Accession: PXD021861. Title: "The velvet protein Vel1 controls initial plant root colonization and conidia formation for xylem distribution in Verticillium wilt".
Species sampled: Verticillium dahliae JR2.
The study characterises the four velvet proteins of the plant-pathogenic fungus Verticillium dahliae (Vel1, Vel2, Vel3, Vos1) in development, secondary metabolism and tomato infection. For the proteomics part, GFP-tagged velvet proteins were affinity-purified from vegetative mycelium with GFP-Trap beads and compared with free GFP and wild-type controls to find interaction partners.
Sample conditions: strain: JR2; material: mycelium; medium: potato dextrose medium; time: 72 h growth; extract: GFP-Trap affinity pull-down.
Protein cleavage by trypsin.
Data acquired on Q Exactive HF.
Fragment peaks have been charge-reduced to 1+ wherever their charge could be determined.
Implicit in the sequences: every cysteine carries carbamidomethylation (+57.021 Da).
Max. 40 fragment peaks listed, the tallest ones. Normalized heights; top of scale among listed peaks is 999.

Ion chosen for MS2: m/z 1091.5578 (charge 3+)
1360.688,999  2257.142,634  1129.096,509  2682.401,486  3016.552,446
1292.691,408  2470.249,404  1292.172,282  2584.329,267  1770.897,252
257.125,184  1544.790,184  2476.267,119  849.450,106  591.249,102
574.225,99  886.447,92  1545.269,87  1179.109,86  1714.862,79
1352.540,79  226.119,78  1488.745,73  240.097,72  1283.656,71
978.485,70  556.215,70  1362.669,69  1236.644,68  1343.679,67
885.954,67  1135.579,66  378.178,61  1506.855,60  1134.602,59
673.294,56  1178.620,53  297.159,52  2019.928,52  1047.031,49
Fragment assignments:
226.12,int QP
240.10,b3-NH3
257.13,b3
574.23,b7-NH3
591.25,b7
673.29,b8-NH3
849.45,y7
885.95,y16++
978.49,y8
1129.10,y20++
1134.60,y10
1178.62,y21++
1283.66,y23-NH3++
1292.17,y23++
1343.68,y12-NH3
1360.69,y12
1488.75,y13
1770.90,y16
2257.14,y20
2470.25,y22
2682.40,y24
3016.55,y28
Ranking:
  NAAGGGYVLNVPFLEGPKQPEGVEYGQINVR, 0.90
Modifications: none
Calculated monoisotopic mass: 3271.6626 Da
Mass error: -3.4 ppm
Backbone bonds with an ion: 12 of 30
Source protein: Dolichyl-diphosphooligosaccharide--protein glycosyltransferase subunit 1 (BJF96_g1962, A0A2J8E4Q9)
Location: 358-388
Organism: Verticillium dahliae